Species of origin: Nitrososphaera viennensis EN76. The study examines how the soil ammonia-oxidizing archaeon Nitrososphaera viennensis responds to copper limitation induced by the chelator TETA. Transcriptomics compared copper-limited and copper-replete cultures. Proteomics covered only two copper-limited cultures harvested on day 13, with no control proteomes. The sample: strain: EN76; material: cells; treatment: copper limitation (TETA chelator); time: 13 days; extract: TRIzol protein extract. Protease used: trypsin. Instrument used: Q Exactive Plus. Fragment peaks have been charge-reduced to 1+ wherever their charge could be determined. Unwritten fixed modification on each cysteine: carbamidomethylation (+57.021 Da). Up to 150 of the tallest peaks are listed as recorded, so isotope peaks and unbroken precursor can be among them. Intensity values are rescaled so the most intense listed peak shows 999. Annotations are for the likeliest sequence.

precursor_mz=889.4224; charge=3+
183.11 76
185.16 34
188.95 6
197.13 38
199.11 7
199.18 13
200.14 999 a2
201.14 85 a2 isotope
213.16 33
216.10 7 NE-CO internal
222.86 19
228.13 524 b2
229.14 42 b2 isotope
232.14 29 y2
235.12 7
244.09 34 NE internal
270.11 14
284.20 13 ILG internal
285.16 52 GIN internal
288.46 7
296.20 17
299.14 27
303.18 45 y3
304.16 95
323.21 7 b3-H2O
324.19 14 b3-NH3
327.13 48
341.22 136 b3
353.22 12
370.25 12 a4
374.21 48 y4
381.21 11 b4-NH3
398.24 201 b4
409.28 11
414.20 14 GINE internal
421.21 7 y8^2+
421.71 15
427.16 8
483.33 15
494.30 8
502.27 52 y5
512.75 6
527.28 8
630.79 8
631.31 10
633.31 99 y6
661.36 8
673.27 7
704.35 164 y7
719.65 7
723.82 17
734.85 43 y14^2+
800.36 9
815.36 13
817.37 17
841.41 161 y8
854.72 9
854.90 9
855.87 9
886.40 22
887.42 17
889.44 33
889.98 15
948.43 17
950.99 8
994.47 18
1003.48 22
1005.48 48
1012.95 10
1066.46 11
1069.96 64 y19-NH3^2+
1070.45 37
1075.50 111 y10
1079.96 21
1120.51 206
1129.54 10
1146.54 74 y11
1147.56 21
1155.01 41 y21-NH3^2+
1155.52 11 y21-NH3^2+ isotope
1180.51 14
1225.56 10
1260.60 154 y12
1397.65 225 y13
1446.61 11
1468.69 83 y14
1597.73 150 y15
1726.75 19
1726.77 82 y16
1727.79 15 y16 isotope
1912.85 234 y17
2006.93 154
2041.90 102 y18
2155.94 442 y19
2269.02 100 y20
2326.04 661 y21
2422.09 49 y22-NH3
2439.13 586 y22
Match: NILGINEWEEAHNAAYHAMQAAGR, firm
Modified residues: none; Molecular formula: C115H172N36O36S; Bonds covered: 20 of 23; Taxon: Nitrososphaera viennensis; Order taken from the database: N1-I2, A15-Y16, G23-R24